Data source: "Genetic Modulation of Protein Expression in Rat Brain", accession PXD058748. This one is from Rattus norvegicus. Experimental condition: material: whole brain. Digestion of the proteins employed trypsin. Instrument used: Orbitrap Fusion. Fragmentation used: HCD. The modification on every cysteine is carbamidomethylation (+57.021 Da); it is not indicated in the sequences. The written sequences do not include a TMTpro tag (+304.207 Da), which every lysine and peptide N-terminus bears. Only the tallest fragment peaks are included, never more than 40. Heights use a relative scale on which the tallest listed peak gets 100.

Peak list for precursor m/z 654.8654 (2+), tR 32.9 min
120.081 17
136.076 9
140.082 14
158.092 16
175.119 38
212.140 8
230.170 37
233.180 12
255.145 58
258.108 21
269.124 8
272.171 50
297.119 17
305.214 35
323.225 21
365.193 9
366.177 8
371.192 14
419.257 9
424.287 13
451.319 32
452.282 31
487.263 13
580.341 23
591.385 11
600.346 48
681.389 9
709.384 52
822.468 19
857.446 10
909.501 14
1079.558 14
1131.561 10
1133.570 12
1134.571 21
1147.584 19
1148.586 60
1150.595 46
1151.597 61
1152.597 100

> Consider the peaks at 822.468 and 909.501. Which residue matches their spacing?
With a residue mass of 87.032, serine (S) matches the gap of 87.033.

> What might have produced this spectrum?
FQELSQPR, 99%

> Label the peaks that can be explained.
175.119 [y1]; 272.171 [y2]; 487.263 [y4]; 600.346 [y5]; 857.446 [y7]; 452.282 [b1]; 580.341 [b2]; 709.384 [b3]; 822.468 [b4]; 909.501 [b5]; 158.092 [y1-NH3]; 255.145 [y2-NH3]; 424.287 [a1]; 681.389 [a3]; 258.108 [int. QE]; 371.192 [int. QEL]; 120.081 [Imm-F]; 305.214 [cleaved tag]

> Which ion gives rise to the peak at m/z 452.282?
It is b1 at m/z 452.282: the first residue (F), charge 1+.

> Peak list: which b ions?
b1, b2, b3, b4 and b5.

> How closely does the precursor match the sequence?
The theoretical m/z is 654.8652, which gives an error of +0.3 ppm.

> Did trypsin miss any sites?
Missed sites: 0.